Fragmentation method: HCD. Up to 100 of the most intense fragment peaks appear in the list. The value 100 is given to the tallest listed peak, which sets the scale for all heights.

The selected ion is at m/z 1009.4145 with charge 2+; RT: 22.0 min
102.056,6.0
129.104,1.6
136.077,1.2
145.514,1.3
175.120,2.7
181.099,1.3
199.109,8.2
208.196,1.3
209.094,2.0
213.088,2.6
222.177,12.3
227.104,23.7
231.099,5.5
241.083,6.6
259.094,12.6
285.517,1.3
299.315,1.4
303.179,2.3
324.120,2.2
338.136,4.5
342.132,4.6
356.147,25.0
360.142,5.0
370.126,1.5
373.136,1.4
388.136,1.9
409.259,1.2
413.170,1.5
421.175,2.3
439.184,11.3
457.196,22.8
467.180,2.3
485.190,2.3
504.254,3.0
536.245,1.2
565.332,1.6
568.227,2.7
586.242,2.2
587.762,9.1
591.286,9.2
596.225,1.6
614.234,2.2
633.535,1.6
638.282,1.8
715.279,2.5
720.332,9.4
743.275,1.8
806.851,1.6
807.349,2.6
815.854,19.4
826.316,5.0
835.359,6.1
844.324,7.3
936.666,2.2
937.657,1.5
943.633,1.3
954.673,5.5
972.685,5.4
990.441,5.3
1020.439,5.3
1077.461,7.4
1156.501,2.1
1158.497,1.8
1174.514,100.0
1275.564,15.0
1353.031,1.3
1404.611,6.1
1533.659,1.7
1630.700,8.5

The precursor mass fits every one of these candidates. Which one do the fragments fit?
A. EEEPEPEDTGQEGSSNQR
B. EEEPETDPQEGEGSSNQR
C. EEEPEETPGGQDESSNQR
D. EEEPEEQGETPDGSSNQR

Final answer: C, EEEPEETPGGQDESSNQR. How many b and y ions does each candidate match? 12 for A, 13 for B, 22 for C and 15 for D.

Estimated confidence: 99%
Peak labels: a1+ 102.06, y1+ 175.12, internal TP-H2O 181.10, internal TP 199.11, internal EP-H2O 209.09, internal EP 227.10, a2+ 231.10, b2-H2O+ 241.08, b2+ 259.09, y2+ 303.18, internal EEP-H2O 338.14, internal EEP 356.15, a3+ 360.14, b3-H2O+ 370.13, internal QDE 373.14, b3+ 388.14, a4+ 457.20, b4-H2O+ 467.18, b4+ 485.19, y4+ 504.25, a5+ 586.24, y11++ 587.76, y5+ 591.29, b5-H2O+ 596.23, b5+ 614.23, y12++ 638.28, a6+ 715.28, y6+ 720.33, b6+ 743.28, y15-H2O++ 806.85, y15-NH3++ 807.35, y15++ 815.85, b7-H2O+ 826.32, y7+ 835.36, b7+ 844.32, y9+ 1020.44, y10+ 1077.46, y11-H2O+ 1156.50, y11+ 1174.51, y12+ 1275.56, y13+ 1404.61, y14+ 1533.66, y15+ 1630.70